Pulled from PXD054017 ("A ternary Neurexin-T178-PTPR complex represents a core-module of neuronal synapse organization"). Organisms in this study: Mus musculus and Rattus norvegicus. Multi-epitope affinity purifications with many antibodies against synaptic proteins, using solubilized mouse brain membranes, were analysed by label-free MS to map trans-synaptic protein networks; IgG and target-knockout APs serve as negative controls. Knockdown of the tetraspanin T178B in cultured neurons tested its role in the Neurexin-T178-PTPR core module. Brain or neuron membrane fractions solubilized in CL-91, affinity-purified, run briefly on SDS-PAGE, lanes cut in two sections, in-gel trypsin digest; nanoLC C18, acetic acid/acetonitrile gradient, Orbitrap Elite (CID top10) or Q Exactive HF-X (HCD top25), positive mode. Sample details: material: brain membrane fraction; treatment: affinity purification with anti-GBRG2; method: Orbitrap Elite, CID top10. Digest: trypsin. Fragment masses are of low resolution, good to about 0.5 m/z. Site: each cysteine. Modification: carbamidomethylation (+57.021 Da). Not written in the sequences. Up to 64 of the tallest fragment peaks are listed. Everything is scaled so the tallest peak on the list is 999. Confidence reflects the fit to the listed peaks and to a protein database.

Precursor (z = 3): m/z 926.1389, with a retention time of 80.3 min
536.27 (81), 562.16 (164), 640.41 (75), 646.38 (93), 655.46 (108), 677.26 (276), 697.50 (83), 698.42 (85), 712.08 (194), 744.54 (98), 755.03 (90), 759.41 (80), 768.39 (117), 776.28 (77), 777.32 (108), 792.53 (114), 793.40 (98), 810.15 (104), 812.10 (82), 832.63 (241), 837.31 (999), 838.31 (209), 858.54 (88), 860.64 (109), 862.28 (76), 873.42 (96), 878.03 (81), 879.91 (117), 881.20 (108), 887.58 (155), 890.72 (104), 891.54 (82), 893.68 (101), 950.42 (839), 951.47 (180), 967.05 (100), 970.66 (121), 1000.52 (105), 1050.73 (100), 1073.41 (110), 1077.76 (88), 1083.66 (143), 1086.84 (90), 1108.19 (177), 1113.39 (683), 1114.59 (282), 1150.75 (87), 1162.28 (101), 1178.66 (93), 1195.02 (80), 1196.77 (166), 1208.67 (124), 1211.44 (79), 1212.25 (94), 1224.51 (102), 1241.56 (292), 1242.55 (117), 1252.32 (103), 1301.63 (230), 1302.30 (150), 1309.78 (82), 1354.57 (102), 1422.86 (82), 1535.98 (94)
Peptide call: LPEPVKLQMCLLLQYLCDCQVR
Probability: 99%
Alternatives: none close
Mods: only the fixed ones
Formula: C121H202N32O34S4
Error: +0.2 ppm
Bonds covered: 12 of 21
Order taken from the database: L1-V5, K6-L7, Q8-L11, C19-Q20
Identified fragments:
536.27 81 b5
562.16 164 y4
640.41 75 ?
646.38 93 b6-H2O or b11-H2O^2
655.46 108 b11^2
677.26 276 y5
697.50 83 ?
698.42 85 ?
712.08 194 b12^2
744.54 98 ?
755.03 90 ?
759.41 80 b13-H2O^2 or b7-H2O
768.39 117 b13^2
776.28 77 ?
777.32 108 ?
792.53 114 ?
793.40 98 ?
810.15 104 ?
812.10 82 ?
832.63 241 b14^2
837.31 999 y6
838.31 209 y6 13C
858.54 88 ?
860.64 109 ?
862.28 76 ?
873.42 96 ?
878.03 81 ?
879.91 117 ?
881.20 108 ?
887.58 155 ?
890.72 104 ?
891.54 82 ?
893.68 101 ?
950.42 839 y7
951.47 180 y7 13C
967.05 100 ?
970.66 121 b16^2
1000.52 105 y15^2
1050.73 100 b17^2
1073.41 110 ?
1077.76 88 ?
1083.66 143 ?
1086.84 90 ?
1108.19 177 b18^2
1113.39 683 y8
1114.59 282 y8 13C
1150.75 87 ?
1162.28 101 ?
1178.66 93 ?
1195.02 80 ?
1196.77 166 ?
1208.67 124 ?
1211.44 79 ?
1212.25 94 ?
1224.51 102 y9-NH3
1241.56 292 y9
1242.55 117 y9 13C
1252.32 103 b20^2
1301.63 230 b21^2
1302.30 150 ?
1309.78 82 b11
1354.57 102 y10
1422.86 82 b12
1535.98 94 b13